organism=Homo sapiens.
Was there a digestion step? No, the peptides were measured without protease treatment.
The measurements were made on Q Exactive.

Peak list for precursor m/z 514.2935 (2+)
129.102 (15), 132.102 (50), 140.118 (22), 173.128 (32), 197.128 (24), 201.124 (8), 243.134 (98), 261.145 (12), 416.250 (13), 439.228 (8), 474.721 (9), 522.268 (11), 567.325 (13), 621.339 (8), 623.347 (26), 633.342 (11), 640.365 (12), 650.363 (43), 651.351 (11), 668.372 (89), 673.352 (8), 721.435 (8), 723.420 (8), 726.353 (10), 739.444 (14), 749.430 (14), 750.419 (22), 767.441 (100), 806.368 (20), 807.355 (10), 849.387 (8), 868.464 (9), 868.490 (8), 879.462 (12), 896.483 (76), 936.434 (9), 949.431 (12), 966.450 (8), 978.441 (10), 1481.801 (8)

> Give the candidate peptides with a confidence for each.
KPLNNTVEL (99%)

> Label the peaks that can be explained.
b7 (767.441), y2-H2O (243.134), b6 (668.372), b8 (896.483), y1 (132.102), b6-H2O (650.363), internal TV-CO (173.128), b7-NH3 (750.419), a7 (739.444), b7-H2O (749.430), b5 (567.325), b8-NH3 (879.462), y2 (261.145), b6-NH3 (651.351), internal TV (201.124), a8 (868.490), internal PLNN (439.228)

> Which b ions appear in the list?
b5, b6, b7 and b8.

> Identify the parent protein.
Lymphocyte antigen 75 (LY75, O60449), residues 342 to 350.